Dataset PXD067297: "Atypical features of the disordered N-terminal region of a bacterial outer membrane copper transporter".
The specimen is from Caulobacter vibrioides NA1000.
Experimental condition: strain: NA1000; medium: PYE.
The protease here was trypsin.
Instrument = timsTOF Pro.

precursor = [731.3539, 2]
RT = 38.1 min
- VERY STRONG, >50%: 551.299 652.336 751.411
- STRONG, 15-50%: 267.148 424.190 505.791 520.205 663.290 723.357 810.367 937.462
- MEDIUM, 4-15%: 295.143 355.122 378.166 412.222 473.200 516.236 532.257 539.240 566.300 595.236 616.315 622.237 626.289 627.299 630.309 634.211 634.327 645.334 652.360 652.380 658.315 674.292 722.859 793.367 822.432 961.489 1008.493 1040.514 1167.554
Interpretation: FFETDAVTTQFR, very strong, 99%
Modifications: none
Calculated monoisotopic mass: 1460.6936 Da
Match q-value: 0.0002
Protein: Phenylalanine--tRNA ligase alpha subunit (pheS, B8H307)
Taxon: Caulobacter vibrioides
Neutral mass: 1460.693 Da
Order taken from the database: T9-R12
Ion assignments: {"551.299": "y4", "652.336": "y5", "751.411": "y6", "822.432": "y7", "937.462": "y8", "1167.554": "y10", "295.143": "b2", "424.190": "b3", "810.367": "b7", "634.327": "y5-H2O", "267.148": "a2", "378.166": "int FET"}